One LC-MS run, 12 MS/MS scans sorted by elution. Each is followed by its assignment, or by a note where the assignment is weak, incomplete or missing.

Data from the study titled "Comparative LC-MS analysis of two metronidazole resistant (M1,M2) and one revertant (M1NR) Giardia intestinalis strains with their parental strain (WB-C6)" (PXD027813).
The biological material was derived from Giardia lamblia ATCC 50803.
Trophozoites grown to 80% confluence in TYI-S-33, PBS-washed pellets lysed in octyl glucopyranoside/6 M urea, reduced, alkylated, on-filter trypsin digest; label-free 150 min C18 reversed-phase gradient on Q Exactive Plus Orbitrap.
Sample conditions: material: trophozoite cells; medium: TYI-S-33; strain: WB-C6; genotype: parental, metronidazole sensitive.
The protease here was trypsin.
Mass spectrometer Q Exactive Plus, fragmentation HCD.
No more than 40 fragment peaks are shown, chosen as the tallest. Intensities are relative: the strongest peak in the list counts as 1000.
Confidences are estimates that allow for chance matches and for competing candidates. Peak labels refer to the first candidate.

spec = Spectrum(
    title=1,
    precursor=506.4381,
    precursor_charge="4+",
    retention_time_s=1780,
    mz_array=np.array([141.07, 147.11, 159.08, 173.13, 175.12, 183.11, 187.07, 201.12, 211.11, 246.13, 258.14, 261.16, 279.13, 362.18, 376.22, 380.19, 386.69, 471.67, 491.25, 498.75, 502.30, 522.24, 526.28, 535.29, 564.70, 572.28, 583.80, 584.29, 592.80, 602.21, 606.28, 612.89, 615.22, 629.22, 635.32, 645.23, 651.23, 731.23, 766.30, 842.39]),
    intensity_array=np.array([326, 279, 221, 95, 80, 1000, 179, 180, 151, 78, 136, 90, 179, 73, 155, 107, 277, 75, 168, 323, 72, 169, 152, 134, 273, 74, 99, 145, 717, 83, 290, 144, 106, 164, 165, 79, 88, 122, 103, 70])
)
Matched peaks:
y1 147.11
y3 376.22
y4 491.25
y4^2 246.13
y5 606.28
y6 766.30
b2 187.07
y2-NH3 258.14
a2 159.08
Peptide matches:
#1 ADGTTEC(+57.02)VAANEC(+57.02)DDTQK with a calcium ion in place of two protons (+37.947 Da) (unlocalised), toss-up, 40%
#2 anything else, toss-up, 60%
Neutral mass: 2021.723 Da

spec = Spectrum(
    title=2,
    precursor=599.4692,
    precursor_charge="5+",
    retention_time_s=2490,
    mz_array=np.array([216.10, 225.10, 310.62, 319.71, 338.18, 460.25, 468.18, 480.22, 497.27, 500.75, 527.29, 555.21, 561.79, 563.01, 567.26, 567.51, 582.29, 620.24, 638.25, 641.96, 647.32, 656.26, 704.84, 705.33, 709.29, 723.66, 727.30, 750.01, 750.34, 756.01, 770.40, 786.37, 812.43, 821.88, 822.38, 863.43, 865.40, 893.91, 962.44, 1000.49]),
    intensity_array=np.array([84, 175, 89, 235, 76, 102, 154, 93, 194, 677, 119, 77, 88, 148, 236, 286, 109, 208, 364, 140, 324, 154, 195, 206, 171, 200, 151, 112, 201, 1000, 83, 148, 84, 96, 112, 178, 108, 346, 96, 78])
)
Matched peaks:
y5 527.29
y8^2 497.27
y9^2 561.79
y11^2 647.32
y12^2 704.84
y13^2 786.37
y14^2 821.88
y15^2 865.40
y16^2 893.91
y17^2 962.44
y17^3 641.96
y20^3 723.66
y21^3 756.01
b2 225.10
b4 468.18
b5 555.21
b6 656.26
b7 727.30
b6-H2O 638.25
b7-H2O 709.29
GSA internal 216.10
PGSTH internal 480.22
y12^2+i 705.33
y14^2+i 822.38
Peptide matches:
#1 SHQDSTAPGSTHGSAYDGNEFYRPPTGR with an M+1 precursor, near certain, 99%
Neutral mass: 2992.310 Da (M+1 peak)

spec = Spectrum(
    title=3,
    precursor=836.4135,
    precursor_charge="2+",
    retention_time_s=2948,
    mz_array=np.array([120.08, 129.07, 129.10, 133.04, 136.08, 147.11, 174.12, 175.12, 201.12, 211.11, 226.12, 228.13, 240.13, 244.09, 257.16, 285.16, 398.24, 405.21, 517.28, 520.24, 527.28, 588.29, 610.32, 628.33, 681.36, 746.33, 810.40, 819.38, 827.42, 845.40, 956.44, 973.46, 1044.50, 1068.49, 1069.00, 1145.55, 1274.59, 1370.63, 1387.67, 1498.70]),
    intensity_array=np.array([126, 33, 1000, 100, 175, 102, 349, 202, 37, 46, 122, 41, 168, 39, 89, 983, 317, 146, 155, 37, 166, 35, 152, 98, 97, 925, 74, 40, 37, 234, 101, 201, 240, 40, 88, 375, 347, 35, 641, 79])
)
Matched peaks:
y1 175.12
y3 405.21
y4 520.24
y6 746.33
y7 845.40
y8 973.46
y9 1044.50
y10 1145.55
y11 1274.59
y12 1387.67
b2 285.16
b3 398.24
b4 527.28
b5 628.33
b7 827.42
y8-NH3 956.44
y13-NH3 1498.70
b5-H2O 610.32
b6-H2O 681.36
b7-NH3 810.40
a1 129.10
a2 257.16
QV internal 228.13
Peptide matches:
#1 (+57.02)-VQLETAQVPEDTER, likely, 70%
#2 anything else, long shot, 30%
Neutral mass: 1670.812 Da

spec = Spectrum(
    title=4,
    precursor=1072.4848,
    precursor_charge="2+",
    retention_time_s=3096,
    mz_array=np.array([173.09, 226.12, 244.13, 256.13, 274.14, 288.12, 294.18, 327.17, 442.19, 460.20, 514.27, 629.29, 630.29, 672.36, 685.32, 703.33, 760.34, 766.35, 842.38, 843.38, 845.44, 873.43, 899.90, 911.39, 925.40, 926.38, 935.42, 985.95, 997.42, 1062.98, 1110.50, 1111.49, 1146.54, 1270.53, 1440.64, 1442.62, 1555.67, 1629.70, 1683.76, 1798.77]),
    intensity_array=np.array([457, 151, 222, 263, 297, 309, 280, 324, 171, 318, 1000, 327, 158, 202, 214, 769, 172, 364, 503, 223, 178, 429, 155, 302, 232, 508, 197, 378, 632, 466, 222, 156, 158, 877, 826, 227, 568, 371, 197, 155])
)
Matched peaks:
y2 294.18
y4 514.27
y5 629.29
y6 766.35
y7 926.38
y8 997.42
y9 1110.50
y10 1270.53
y12 1440.64
y13 1555.67
y14 1683.76
y14^2 842.38
y15 1798.77
y15^2 899.90
y16^2 935.42
y17^2 985.95
b2 173.09
b3 274.14
b5 460.20
b7 703.33
b8 760.34
b9 873.43
b11 1146.54
b15 1629.70
b17^2 925.40
b3-H2O 256.13
b4-H2O 327.17
b5-H2O 442.19
b7-H2O 685.32
a9 845.44
precursor-H2O^2 1062.98
DK internal 244.13
TAD internal 288.12
Peptide matches:
#1 TATADKDGIC(+57.02)IAC(+57.02)HDGYFK with an M+1 precursor, near certain, 99%
Neutral mass: 2142.955 Da (M+1 peak)

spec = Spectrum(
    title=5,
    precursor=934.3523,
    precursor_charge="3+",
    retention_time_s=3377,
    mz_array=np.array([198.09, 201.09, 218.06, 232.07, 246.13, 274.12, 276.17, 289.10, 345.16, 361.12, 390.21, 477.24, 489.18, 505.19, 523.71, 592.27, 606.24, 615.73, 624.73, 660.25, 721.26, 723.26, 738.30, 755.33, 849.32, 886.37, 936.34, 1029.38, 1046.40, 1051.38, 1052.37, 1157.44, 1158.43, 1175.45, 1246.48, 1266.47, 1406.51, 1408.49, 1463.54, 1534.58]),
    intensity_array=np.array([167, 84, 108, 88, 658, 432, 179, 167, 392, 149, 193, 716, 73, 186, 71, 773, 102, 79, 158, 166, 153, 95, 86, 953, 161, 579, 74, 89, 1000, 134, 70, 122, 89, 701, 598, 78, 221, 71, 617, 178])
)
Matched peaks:
y2 276.17
y3 390.21
y4 477.24
y5 592.27
y6 755.33
y7 886.37
y8 1046.40
y8^2 523.71
y9 1175.45
y10 1246.48
y11 1406.51
y12 1463.54
y13 1534.58
b2 274.12
b3 345.16
b4 505.19
b5 606.24
b6 721.26
b7 849.32
b9 1051.38
b12 1266.47
y6-NH3 738.30
y8-NH3 1029.38
y9-H2O 1157.44
y9-NH3 1158.43
y12-H2O^2 723.26
a2 246.13
AE internal 201.09
GC(+57.02) internal 218.06
AC(+57.02) internal 232.07
AGC(+57.02) internal 289.10
C(+57.02)AE internal 361.12
Peptide matches:
#1 C(+57.02)IAC(+57.02)TDQSDGGTAGC(+57.02)AEC(+57.02)MYDSNTR with an M+1 precursor, near certain, 99%
Neutral mass: 2800.035 Da (M+1 peak)

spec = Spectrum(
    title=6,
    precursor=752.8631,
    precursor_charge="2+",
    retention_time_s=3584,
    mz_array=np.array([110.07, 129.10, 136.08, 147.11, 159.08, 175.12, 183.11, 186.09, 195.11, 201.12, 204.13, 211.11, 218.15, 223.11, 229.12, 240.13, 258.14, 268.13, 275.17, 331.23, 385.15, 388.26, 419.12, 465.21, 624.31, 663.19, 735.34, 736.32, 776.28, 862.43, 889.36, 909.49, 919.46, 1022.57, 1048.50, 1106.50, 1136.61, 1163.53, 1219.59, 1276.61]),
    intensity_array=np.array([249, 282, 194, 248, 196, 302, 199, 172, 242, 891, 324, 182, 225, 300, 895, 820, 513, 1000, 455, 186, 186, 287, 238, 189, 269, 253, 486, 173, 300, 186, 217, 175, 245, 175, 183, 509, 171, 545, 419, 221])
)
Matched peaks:
y1 147.11
y2 218.15
y3 331.23
y7 862.43
y8 1048.50
y9 1163.53
y10 1276.61
b2 229.12
y1-H2O 129.10
b2-H2O 211.11
a2 201.12
C(+57.02)EE internal 419.12
Peptide matches:
#1 EVIDE(+57.02)C(+57.02)EEIIAK, long shot, 25%
#2 EVIDEC(+57.02)E(+57.02)EIIAK, long shot, 20%
#3 EVIDEC(+57.02)EE(+57.02)IIAK, long shot, 20%
#4 anything else, long shot, 35%
Localization is not certain.
Neutral mass: 1503.712 Da

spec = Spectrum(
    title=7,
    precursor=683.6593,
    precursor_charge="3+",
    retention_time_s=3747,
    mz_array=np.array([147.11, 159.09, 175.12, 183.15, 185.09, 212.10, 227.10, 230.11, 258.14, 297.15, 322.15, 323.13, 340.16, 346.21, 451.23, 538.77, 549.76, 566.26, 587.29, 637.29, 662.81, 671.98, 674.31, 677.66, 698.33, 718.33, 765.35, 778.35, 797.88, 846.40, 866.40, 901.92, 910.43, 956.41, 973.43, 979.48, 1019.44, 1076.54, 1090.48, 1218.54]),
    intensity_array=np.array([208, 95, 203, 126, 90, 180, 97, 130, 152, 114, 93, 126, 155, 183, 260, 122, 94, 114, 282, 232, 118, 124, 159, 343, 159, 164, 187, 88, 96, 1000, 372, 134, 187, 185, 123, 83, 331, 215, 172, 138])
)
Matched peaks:
y1 175.12
y3 451.23
y4 566.26
y5 637.29
y6 765.35
y7 866.40
y8 979.48
y9 1076.54
y9^2 538.77
y11^2 662.81
y12^2 698.33
y14^2 797.88
y15^2 846.40
y16^2 910.43
b2 230.11
b9 973.43
y16-NH3^2 901.92
b2-H2O 212.10
b3-H2O 340.16
b9-NH3 956.41
precursor-H2O^3 677.66
QPA internal 297.15
Peptide matches:
#1 QTQPAQAPEPLTQADFER plus a sodium ion in place of a proton (+21.982 Da), site not determined, very likely, 90%
Neutral mass: 2047.956 Da

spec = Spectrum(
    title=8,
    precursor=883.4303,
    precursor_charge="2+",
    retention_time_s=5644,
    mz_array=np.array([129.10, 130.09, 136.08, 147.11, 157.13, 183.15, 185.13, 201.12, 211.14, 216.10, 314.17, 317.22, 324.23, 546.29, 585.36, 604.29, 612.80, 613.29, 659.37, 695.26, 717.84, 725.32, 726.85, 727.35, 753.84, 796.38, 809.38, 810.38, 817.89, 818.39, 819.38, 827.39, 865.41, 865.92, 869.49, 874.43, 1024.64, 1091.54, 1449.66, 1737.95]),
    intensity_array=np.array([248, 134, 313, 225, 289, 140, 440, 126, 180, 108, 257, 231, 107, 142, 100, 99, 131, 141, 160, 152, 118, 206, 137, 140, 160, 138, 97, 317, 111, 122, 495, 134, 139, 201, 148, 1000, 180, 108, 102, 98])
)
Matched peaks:
y1 147.11
y3 317.22
y5 546.29
y6 659.37
y11^2 612.80
y13^2 726.85
b2 185.13
b3 314.17
b13 1449.66
y1-H2O 129.10
y1-NH3 130.09
y10-H2O 1091.54
y13-H2O^2 717.84
y15-H2O^2 817.89
a2 157.13
precursor-H2O^2 874.43
y13^2+i 727.35
y15-H2O^2+i 818.39
Peptide matches:
#1 IAELDDEIAVLNDGLK with a calcium ion in place of two protons (+37.947 Da) (unlocalised), toss-up, 40%
#2 anything else, toss-up, 60%
Neutral mass: 1764.846 Da

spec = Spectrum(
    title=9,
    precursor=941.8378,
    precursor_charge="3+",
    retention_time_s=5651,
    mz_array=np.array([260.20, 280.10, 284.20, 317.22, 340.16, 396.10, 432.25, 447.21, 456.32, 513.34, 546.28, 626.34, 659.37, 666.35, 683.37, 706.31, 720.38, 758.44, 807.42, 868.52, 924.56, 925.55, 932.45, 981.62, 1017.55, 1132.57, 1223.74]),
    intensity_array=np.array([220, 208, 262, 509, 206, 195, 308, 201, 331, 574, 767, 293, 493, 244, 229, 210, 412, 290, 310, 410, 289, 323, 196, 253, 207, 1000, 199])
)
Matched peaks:
y2 260.20
y4 456.32
y5 513.34
y8 868.52
y9 981.62
y11 1223.74
b7 720.38
b8 807.42
b10 1017.55
b11 1132.57
PNQ internal 340.16
Peptide matches:
#1 (+57.02)-VGQAHGISPLDPNQEELLNQLGPVLK, long shot, 20%
#2 VGQAH(+57.02)GISPLDPNQEELLNQLGPVLK, long shot, 20%
#3 anything else, toss-up, 60%
Localization is not certain.
Neutral mass: 2822.492 Da

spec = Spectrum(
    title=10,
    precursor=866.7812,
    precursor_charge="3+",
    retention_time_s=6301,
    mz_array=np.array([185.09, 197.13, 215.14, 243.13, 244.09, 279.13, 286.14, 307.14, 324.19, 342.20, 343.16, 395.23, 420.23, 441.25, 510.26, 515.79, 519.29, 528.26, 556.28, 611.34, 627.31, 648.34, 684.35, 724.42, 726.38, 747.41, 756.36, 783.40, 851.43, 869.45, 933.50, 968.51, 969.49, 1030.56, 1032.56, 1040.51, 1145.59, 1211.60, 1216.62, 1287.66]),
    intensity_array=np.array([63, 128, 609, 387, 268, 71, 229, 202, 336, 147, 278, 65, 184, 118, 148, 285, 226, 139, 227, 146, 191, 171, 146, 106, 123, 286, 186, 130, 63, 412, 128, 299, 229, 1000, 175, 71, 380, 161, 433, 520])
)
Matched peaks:
y2 307.14
y3 420.23
y4 519.29
y5 648.34
y6 747.41
y8 933.50
y9 1030.56
y9^2 515.79
y10 1145.59
y11 1216.62
y12 1287.66
b2 243.13
b3 342.20
b7 756.36
b8 869.45
b9 968.51
b11 1211.60
b3-H2O 324.19
b4-H2O 395.23
b5-H2O 510.26
b8-H2O 851.43
a2 215.14
PS internal 185.09
DQ internal 244.09
VAD internal 286.14
VDQ internal 343.16
PMLV internal 441.25
PMLVD internal 556.28
PSVVEV internal 611.34
Peptide matches:
#1 EIVADPMLVDQVAADPSVVEVIC(+57.02)K with an M+1 precursor, near certain, 99%
Neutral mass: 2597.322 Da (M+1 peak)

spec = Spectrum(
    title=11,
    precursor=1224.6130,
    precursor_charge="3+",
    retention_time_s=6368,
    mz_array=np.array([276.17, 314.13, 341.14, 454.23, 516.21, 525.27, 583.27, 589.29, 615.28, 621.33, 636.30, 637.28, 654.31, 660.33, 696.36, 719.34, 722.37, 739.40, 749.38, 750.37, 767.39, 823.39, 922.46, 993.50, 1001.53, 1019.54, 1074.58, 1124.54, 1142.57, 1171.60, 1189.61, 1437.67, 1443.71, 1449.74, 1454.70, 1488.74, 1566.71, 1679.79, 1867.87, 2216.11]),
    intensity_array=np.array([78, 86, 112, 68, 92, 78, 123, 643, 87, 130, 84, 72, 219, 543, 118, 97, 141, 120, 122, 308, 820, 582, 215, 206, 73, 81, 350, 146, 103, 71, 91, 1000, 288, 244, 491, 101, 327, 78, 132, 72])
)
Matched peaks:
y2 276.17
y5 589.29
y6 660.33
y7 823.39
y8 922.46
y9 993.50
y10 1124.54
y13 1437.67
y13^2 719.34
y14 1566.71
y15 1679.79
y17 1867.87
b5 525.27
b6 654.31
b7 767.39
b10 1074.58
b6-H2O 636.30
b6-NH3 637.28
b7-H2O 749.38
b7-NH3 750.37
a7 739.40
PTD internal 314.13
PEN internal 341.14
PENL internal 454.23
PSEMA internal 516.21
PENLE internal 583.27
PSEMAV internal 615.28
PPLPTD internal 621.33
PENLEL internal 696.36
Peptide matches:
#1 APENLELPPLPTDTP(+15.99)TVSTLEPSEMAVYAPSETR with an M+3 precursor, toss-up, 60%
#2 APENLELPPLP(+15.99)TDTPTVSTLEPSEMAVYAPSETR with an M+3 precursor, long shot, 25%
Localization is not certain.
Neutral mass: 3670.817 Da (M+3 peak)

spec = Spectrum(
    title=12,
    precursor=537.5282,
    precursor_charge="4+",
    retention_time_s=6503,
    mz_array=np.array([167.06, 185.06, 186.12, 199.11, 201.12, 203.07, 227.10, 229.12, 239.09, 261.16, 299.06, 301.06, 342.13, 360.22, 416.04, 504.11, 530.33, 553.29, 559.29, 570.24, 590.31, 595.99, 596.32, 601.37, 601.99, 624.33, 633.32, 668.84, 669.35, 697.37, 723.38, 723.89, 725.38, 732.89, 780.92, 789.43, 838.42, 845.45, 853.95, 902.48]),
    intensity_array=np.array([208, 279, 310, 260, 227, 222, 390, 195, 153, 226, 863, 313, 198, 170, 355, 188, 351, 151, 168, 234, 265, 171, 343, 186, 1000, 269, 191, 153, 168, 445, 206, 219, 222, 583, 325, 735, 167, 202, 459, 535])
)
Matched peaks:
y2 261.16
y3 360.22
y5 530.33
y6 601.37
y11^2 590.31
y13^2 697.37
y14^2 732.89
y15^2 789.43
y16^2 853.95
y17^2 902.48
b2 229.12
b5 570.24
y14-H2O^2 723.89
y15-NH3^2 780.92
a2 201.12
PE-CO internal 199.11
PE internal 227.10
DPE internal 342.13
Peptide matches:
#1 IDDPELATILAVQEAGLVNK and a calcium ion in place of two protons (+37.947 Da), position not fixed by the fragments, very likely, 90%
Neutral mass: 2146.084 Da